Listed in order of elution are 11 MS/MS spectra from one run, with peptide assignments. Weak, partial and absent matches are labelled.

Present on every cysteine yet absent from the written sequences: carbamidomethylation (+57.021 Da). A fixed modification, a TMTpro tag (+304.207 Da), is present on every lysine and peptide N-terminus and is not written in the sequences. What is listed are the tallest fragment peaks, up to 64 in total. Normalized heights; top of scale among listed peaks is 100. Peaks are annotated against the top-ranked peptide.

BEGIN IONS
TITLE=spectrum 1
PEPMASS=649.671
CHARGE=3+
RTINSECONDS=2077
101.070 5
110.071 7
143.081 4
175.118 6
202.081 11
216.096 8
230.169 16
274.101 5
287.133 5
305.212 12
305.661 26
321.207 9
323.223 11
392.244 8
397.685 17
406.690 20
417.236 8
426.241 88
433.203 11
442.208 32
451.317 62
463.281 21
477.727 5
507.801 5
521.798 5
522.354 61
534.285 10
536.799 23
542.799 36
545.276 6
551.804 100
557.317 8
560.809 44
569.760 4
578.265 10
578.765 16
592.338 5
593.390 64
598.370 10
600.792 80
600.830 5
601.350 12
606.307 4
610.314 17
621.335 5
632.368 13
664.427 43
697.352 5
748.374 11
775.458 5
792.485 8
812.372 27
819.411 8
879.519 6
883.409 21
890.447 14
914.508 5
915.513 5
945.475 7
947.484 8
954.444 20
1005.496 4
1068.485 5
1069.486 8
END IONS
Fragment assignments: 451.317 y1; 522.354 y2; 593.390 y3; 664.427 y4; 792.485 y5; 879.519 y6; 392.244 b1; 463.281 b2; 610.314 b3; 697.352 b4; 812.372 b5; 883.409 b6; 954.444 b7; 1068.485 b8; 775.458 y5-NH3; 748.374 b5-CH4SO; 819.411 b6-CH4SO; 890.447 b7-CH4SO; 274.101 internal SDA; 287.133 internal SQA; 101.070 immonium Q; 305.212 tag ion
Putative IDs:
1. SAM(ox)SDAANSQAAAK, 99%
Calculated monoisotopic mass: 1946.0024 Da

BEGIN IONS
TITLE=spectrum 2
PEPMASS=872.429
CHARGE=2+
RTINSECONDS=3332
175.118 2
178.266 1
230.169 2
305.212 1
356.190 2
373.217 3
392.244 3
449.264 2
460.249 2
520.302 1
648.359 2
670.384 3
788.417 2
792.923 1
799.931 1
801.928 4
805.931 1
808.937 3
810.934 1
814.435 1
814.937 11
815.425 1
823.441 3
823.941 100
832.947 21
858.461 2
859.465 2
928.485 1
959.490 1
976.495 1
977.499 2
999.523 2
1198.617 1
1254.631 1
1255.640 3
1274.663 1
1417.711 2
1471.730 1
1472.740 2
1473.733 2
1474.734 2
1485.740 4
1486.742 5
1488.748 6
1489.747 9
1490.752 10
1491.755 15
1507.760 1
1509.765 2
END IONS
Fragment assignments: 175.118 y1; 373.217 y3; 460.249 y4; 670.384 y6; 858.461 y8; 392.244 b1; 449.264 b2; 520.302 b3; 648.359 b4; 356.190 y3-NH3; 1254.631 y13-H3PO4; 788.417 b6-H3PO4; 976.495 b8-H3PO4; 823.441 prec-H3PO4 2+; 305.212 tag ion
Putative IDs:
1. SGAQAS(ph)STPLSPTR, 85%
Calculated monoisotopic mass: 1742.8525 Da

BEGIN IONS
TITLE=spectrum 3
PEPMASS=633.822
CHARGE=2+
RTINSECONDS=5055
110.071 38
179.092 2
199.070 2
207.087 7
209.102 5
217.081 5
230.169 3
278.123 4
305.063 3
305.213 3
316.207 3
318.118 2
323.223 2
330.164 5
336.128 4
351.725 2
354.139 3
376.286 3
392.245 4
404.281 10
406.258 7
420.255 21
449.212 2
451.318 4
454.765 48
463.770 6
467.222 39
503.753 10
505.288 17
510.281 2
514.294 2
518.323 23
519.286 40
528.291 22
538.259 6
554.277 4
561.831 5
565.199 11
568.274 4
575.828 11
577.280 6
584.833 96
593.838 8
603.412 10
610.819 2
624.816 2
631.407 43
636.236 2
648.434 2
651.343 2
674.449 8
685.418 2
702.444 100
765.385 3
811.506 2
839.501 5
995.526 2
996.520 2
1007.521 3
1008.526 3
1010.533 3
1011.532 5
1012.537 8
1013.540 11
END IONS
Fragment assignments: 565.199 y4; 636.236 y5; 404.281 b1; 518.323 b2; 631.407 b3; 702.444 b4; 839.501 b5; 420.255 b5 2+; 503.753 b6 2+; 568.274 b7 2+; 330.164 y3-H3PO4; 467.222 y4-H3PO4; 538.259 y5-H3PO4; 651.343 y6-H3PO4; 765.385 y7-H3PO4; 685.418 b4-NH3; 454.765 b6-H3PO4 2+; 519.286 b7-H3PO4 2+; 376.286 a1; 603.412 a3; 674.449 a4; 811.506 a5; 584.833 prec-H3PO4 2+; 624.816 prec-H2O 2+; 209.102 internal AH; 305.063 internal HS(ph); 110.071 immonium H; 305.213 tag ion
Putative IDs:
1. VNLAHS(ph)EI, 99%
Calculated monoisotopic mass: 1265.6342 Da

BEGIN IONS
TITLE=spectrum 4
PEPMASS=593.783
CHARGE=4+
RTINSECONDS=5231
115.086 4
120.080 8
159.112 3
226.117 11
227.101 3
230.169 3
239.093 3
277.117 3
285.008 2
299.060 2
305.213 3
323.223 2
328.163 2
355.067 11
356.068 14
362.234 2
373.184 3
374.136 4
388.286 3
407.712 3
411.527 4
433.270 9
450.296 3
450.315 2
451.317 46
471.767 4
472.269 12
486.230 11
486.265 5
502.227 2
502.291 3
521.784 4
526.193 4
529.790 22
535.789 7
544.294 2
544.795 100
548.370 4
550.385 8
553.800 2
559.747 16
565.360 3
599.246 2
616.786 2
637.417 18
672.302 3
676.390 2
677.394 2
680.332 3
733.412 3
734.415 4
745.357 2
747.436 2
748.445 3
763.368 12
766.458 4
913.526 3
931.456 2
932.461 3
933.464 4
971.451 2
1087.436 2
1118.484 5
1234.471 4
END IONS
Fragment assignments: 451.317 y1; 550.385 y2; 637.417 y3; 766.458 y4; 913.526 y5; 362.234 b1; 433.270 b2; 680.332 b4; 1087.436 b7; 1234.471 b8; 748.445 y4-H2O; 763.368 b5-H3PO4; 373.184 internal PQF; 374.136 internal PEM(ox); 502.227 internal PQFE; 599.246 internal PEM(ox)PQ; 120.080 immonium F; 305.213 tag ion
Putative IDs:
1. GACST(ph)PEM(ox)PQFESVK, 95%
Calculated monoisotopic mass: 2371.1086 Da

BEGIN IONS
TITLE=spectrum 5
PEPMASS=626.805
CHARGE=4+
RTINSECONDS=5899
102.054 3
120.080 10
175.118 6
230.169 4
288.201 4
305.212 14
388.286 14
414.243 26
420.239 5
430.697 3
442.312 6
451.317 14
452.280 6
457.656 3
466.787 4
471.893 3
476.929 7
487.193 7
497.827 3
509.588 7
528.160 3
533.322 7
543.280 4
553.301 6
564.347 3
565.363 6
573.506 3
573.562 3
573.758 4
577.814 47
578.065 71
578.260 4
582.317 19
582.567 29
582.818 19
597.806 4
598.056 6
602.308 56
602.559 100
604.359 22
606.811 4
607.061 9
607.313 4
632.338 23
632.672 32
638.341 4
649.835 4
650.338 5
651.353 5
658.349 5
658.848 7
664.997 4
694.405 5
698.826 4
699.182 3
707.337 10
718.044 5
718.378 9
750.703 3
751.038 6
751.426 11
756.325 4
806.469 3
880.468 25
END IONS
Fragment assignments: 175.118 y1; 414.243 y4; 756.325 y13 2+; 420.239 b1; 533.322 b2; 604.359 b3; 751.426 b4; 880.468 b5; 651.353 y7-H3PO4; 707.337 y13-H3PO4 2+; 602.308 prec-H3PO4 4+; 102.054 immonium E; 120.080 immonium F; 305.212 tag ion; 602.559 prec-H3PO4 4+ M+1
Putative IDs:
1. DLAFEIPERGS(ph)RPAS(ph)PAAR, 90%
Calculated monoisotopic mass: 2503.1946 Da

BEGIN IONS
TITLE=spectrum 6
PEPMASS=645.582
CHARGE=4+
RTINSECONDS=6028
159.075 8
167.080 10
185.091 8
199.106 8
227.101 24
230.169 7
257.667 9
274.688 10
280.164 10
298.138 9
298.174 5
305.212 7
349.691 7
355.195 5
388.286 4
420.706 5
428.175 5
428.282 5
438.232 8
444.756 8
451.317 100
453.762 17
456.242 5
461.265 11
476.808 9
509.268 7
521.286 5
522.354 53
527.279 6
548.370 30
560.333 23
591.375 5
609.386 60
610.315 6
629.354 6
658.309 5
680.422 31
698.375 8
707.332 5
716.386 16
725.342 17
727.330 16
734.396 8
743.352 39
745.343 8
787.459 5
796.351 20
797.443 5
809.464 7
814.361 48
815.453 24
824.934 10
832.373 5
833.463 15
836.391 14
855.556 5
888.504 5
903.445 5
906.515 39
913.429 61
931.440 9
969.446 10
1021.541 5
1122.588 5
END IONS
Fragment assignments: 451.317 y1; 522.354 y2; 609.386 y3; 680.422 y4; 809.464 y5; 906.515 y6; 453.762 y6 2+; 1021.541 y7; 1122.588 y8; 824.934 y14 2+; 658.309 b3; 745.343 b4; 832.373 b5; 931.440 b6; 591.375 y3-H2O; 888.504 y6-H2O; 444.756 y6-H2O 2+; 461.265 b2-H3PO4; 560.333 b3-H3PO4; 727.330 b4-H2O; 734.396 b5-H3PO4; 814.361 b5-H2O; 833.463 b6-H3PO4; 913.429 b6-H2O; 903.445 a6; 159.075 internal GT; 167.080 internal PS-H2O; 185.091 internal PS; 199.106 internal PE-CO; 227.101 internal PE; 280.164 internal PSL-H2O; 298.138 internal PEA; 298.174 internal PSL; 355.195 internal PSLG; 456.242 internal PSLGT; 527.279 internal PSLGTA; 305.212 tag ion
Putative IDs:
1. SS(ph)VSSVPSLGTATDPEASAK, 70%
2. S(ph)SVSSVPSLGTATDPEASAK, 25%

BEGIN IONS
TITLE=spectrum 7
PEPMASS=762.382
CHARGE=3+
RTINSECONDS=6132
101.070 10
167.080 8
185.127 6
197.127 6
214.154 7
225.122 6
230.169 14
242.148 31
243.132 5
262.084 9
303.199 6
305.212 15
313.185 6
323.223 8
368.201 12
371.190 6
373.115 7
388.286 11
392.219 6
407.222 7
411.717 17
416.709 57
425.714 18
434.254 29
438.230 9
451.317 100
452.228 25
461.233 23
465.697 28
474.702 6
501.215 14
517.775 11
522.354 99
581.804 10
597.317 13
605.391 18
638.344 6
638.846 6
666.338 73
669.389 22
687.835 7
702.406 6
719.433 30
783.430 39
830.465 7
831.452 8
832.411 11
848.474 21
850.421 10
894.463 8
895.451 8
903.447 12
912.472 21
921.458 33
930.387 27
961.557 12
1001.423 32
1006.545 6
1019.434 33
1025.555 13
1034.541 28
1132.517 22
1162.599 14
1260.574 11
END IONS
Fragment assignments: 451.317 y1; 522.354 y2; 669.389 y3; 783.430 y4; 392.219 y4 2+; 912.472 y5; 1025.555 y6; 434.254 b1; 597.317 b2; 1019.434 b6; 1132.517 b7; 1260.574 b8; 605.391 y3-CH4SO; 719.433 y4-CH4SO; 848.474 y5-CH4SO; 894.463 y5-H2O; 895.451 y5-NH3; 961.557 y6-CH4SO; 666.338 b3-H3PO4; 850.421 b5-H3PO4; 930.387 b5-H2O; 921.458 b6-H3PO4; 1001.423 b6-H2O; 1034.541 b7-H3PO4; 1162.599 b8-H3PO4; 185.127 internal AL; 214.154 internal LQ-CO; 225.122 internal LE-H2O; 242.148 internal LQ; 243.132 internal LE; 262.084 internal NM(ox); 313.185 internal ALQ; 371.190 internal QLE; 101.070 immonium Q; 305.212 tag ion
Putative IDs:
1. EYS(ph)PSALQLENM(ox)AK, 99%
Calculated monoisotopic mass: 2284.1307 Da

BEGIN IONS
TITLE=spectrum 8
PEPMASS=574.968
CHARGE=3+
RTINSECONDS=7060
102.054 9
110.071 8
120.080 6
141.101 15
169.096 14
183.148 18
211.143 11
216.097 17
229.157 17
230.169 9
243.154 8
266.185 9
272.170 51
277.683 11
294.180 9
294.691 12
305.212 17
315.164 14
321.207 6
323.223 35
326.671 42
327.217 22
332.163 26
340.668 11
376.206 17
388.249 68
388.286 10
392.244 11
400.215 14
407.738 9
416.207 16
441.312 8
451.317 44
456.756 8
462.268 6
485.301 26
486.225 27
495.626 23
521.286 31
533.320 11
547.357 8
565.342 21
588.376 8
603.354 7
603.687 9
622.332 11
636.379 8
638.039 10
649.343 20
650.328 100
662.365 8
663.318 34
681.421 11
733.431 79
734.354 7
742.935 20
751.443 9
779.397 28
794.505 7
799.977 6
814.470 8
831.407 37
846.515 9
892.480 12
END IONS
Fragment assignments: 272.170 y2; 663.318 y5; 332.163 y5 2+; 734.354 y6; 831.407 y7; 416.207 y7 2+; 486.225 b1; 779.397 b4; 892.480 b5; 565.342 y5-H3PO4; 636.379 y6-H3PO4; 733.431 y7-H3PO4; 846.515 y8-H3PO4; 485.301 b2-H3PO4; 681.421 b4-H3PO4; 794.505 b5-H3PO4; 294.180 internal PPV; 305.212 tag ion
Putative IDs:
1. T(ph)PPVLPAPLT(ph)PR, 99%
Calculated monoisotopic mass: 1721.8843 Da

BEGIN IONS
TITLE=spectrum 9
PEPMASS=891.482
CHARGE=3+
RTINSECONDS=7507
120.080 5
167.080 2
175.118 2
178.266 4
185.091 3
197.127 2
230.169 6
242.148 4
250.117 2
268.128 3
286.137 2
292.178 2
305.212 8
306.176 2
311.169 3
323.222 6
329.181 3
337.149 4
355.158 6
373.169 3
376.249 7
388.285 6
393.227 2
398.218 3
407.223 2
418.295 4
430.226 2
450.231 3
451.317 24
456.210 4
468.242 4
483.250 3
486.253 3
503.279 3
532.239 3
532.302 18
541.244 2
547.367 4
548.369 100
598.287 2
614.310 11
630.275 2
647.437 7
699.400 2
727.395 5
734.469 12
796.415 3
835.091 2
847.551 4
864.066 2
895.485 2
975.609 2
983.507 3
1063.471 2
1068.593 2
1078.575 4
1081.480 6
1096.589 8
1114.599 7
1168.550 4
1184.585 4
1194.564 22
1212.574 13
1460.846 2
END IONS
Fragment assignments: 451.317 y1; 548.369 y2; 647.437 y3; 734.469 y4; 847.551 y5; 975.609 y6; 1460.846 y11; 376.249 b1; 630.275 b3; 1212.574 b9; 532.302 b3-H3PO4; 1081.480 b8-H2O; 1114.599 b9-H3PO4; 1194.564 b9-H2O; 1184.585 a9; 167.080 internal PS-H2O; 185.091 internal PS; 197.127 internal VP; 242.148 internal LQ; 268.128 internal PST-H2O; 286.137 internal PST; 311.169 internal SLQ-H2O; 329.181 internal SLQ; 373.169 internal PSST; 430.226 internal TSLQ; 486.253 internal PSSTI; 614.310 internal PSTSLQ; 305.212 tag ion
Putative IDs:
1. ASS(ph)PPSSTIPSTSLQLSVPK, 80%
2. AS(ph)SPPSSTIPSTSLQLSVPK, 10%

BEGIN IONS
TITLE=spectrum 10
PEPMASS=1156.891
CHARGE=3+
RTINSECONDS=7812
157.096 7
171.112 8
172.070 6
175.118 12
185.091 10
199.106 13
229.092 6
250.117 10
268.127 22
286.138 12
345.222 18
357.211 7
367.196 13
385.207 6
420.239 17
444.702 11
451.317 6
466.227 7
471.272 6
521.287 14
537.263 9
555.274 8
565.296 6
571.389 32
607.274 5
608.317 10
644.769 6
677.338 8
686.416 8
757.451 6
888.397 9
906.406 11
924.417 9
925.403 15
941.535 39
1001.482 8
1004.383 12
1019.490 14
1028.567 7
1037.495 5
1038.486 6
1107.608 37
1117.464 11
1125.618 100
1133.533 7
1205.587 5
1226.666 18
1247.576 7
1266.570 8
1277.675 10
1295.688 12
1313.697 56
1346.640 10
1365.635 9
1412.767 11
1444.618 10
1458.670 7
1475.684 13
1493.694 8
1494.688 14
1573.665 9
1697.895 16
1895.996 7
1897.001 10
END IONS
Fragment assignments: 175.118 y1; 345.222 y3; 571.389 y5; 686.416 y6; 757.451 y7; 941.535 y9; 471.272 y9 2+; 1028.567 y10; 1125.618 y11; 1226.666 y12; 1313.697 y13; 1412.767 y14; 1697.895 y17; 1895.996 y19; 420.239 b1; 521.287 b2; 608.317 b3; 1004.383 b6; 1117.464 b7; 1444.618 b11; 1573.665 b12; 1107.608 y11-H2O; 1295.688 y13-H2O; 677.338 b4-H3PO4; 906.406 b6-H3PO4; 1019.490 b7-H3PO4; 1133.533 b8-H3PO4; 1247.576 b10-H3PO4; 1346.640 b11-H3PO4; 1475.684 b12-H3PO4; 157.096 internal GV; 171.112 internal LG; 172.070 internal NG; 185.091 internal PS; 199.106 internal PT; 229.092 internal NGG; 268.127 internal GVE-H2O; 286.138 internal GVE; 385.207 internal PSTV; 1897.001 y19 M+1
Putative IDs:
1. DTSS(ph)NDINGGVEPTPSTVSTPSPSADLLGLR, 90%
Calculated monoisotopic mass: 3467.6630 Da

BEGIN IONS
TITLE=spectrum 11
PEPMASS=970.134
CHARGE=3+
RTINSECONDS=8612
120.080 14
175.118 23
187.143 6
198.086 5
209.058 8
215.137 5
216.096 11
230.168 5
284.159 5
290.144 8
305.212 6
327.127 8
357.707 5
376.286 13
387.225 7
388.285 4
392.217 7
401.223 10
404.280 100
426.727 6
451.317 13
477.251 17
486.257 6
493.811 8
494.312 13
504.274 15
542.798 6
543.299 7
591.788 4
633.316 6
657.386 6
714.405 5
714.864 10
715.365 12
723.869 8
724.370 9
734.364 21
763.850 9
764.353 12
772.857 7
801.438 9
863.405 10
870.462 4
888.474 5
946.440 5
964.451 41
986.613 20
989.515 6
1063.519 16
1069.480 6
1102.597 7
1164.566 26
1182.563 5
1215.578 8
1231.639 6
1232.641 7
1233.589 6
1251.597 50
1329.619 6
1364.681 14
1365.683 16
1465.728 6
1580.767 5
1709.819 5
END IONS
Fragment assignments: 175.118 y1; 290.144 y2; 504.274 y4; 633.316 y5; 734.364 y6; 863.405 y7; 964.451 y8; 1063.519 y9; 1164.566 y10; 1251.597 y11; 1364.681 y12; 1465.728 y13; 404.280 b1; 1329.619 b10; 946.440 y8-H2O; 1233.589 y11-H2O; 657.386 b4-H3PO4; 714.405 b5-H3PO4; 801.438 b6-H3PO4; 888.474 b7-H3PO4; 989.515 b8-H3PO4; 1069.480 b8-H2O; 1102.597 b9-H3PO4; 1182.563 b9-H2O; 1231.639 b10-H3PO4; 376.286 a1; 187.143 internal TL-CO; 198.086 internal NT-H2O; 215.137 internal TL; 216.096 internal NT; 305.212 tag ion; 1232.641 b10-H3PO4 M+1; 1365.683 y12 M+1
Putative IDs:
1. VPSS(ph)GSSTLENTLSTVTETETLDR, 45%
2. VPS(ph)SGSSTLENTLSTVTETETLDR, 45%
3. VPSSGS(ph)STLENTLSTVTETETLDR, 5%

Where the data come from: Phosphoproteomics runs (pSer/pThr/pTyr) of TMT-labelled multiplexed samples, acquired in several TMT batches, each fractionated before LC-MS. Sample details: fraction: 6. The proteins were cleaved with trypsin. Note that fragmentation was by HCD.